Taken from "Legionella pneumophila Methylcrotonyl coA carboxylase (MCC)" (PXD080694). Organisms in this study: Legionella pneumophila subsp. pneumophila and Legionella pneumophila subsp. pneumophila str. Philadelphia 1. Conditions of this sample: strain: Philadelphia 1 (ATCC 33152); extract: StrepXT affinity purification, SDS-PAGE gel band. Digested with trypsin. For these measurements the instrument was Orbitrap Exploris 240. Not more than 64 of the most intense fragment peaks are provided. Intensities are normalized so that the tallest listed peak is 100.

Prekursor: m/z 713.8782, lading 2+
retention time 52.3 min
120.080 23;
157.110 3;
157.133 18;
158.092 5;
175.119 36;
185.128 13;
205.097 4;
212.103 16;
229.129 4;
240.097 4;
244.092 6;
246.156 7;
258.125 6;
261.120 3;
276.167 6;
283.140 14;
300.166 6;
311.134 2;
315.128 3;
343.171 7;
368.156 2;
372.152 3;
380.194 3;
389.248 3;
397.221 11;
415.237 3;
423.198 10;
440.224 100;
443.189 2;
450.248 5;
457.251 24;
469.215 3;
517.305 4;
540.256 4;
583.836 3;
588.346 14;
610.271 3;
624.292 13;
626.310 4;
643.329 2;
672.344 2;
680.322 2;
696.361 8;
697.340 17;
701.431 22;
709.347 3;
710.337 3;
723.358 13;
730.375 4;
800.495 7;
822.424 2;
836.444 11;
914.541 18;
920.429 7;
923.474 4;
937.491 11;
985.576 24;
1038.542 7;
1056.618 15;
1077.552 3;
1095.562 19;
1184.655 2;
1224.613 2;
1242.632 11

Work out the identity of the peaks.
175.119 (y(1) +R); 246.156 (y(2) +A); 450.248 (y(4) +GF); 624.292 (y(5) +C(pam)); 723.358 (y(6) +V); 836.444 (y(7) +L); 937.491 (y(8) +T); 1038.542 (y(9) +T); 1095.562 (y(10) +G); 1242.632 (y(11) +F); 185.128 (b(2) +AL); 157.110 (y(1)-18); 158.092 (y(1)-17); 229.129 (y(2)-17); 1077.552 (y(10)-18); 1224.613 (y(11)-18); 157.133 (a(2)); 120.080 (F immonium)

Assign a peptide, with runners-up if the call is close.
ALFGTTLVC(pam)GFAR (90%)